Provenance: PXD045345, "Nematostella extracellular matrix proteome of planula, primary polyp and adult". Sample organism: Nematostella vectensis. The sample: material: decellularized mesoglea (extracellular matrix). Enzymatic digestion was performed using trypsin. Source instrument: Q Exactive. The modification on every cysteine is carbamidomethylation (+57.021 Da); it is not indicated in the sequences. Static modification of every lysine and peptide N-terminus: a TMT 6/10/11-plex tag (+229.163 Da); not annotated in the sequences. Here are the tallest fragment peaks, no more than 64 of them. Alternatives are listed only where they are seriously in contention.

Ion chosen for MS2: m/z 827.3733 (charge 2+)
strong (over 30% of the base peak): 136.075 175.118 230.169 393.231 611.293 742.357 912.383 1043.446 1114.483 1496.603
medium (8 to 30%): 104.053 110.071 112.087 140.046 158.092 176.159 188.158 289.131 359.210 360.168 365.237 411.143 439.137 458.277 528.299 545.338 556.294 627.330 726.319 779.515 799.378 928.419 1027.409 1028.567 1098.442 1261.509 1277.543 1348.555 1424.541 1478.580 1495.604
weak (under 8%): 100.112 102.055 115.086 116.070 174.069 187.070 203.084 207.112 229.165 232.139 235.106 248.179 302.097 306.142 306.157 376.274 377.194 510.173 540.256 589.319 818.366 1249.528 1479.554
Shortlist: {"YYADGEDAYAMR": "near certain"}
PTMs: only the fixed ones
Monoisotopic mass: 1652.7344 Da
Explained intensity: 72%
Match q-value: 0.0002
Protein: N-terminal amino-acid N(alpha)-acetyltransferase NatA (NEMVEDRAFT_v1g230324, A7SJ87)
Position in protein: 137-148
Neutral mass: 1652.732 Da
Order not shown by the fragments: none
Assignments:
230.17	intact tag
611.29	y5
175.12	y1
912.38	y8
742.36	b4
136.08	imm(Y)
1043.45	b7
393.23	b1
1114.48	b8
365.24	a1
1261.51	y11
556.29	b2
289.13	y2-NH3
627.33	b3
158.09	y1-NH3
726.32	y6
1277.54	b9
1098.44	y10
799.38	b5
104.05	imm(M)
528.30	a2
928.42	b6
1027.41	y9
112.09	imm(R-NH3)
360.17	y3-NH3
306.16	y2
377.19	y3
302.10	int. DGE
187.07	int. AD
203.08	int. AM
818.37	precursor-H2O(2+)
235.11	int. YA
540.26	y4
306.14	int. AYA
207.11	int. YA-CO
102.06	imm(E)